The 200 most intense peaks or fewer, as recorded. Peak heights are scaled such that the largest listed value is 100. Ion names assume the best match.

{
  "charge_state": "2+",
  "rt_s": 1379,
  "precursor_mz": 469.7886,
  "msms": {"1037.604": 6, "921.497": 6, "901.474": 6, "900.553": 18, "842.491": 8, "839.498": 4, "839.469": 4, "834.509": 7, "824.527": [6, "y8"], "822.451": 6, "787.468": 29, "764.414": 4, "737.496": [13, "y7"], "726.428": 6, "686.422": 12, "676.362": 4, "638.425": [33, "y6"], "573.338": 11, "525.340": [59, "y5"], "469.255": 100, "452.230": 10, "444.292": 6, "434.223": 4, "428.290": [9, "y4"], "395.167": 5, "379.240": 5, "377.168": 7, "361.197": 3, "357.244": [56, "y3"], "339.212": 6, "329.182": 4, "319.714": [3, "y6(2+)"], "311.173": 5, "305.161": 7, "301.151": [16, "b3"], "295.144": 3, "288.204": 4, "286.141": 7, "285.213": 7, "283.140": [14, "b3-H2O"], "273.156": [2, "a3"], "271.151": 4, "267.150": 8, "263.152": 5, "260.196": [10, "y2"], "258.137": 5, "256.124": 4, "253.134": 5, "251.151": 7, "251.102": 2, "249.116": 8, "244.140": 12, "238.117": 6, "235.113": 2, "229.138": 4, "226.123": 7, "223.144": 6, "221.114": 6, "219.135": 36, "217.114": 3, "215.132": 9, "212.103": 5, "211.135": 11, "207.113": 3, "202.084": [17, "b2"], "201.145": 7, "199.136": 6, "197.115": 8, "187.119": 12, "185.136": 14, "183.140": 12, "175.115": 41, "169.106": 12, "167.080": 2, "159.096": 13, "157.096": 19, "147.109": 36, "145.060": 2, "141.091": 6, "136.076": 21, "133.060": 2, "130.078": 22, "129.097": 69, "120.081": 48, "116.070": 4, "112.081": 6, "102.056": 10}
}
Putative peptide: NSVLPAPLK
Estimated confidence: very strong
Alternative assignments: nothing close
Mods: none; Elemental formula: C43H75N11O12; Monoisotopic mass: 937.5597 Da; Matched intensity: 22%; Backbone bonds with an ion: 7 of 8; Observed mass: 937.563 Da; Order taken from the database: L8-K9

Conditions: Enzyme: trypsin.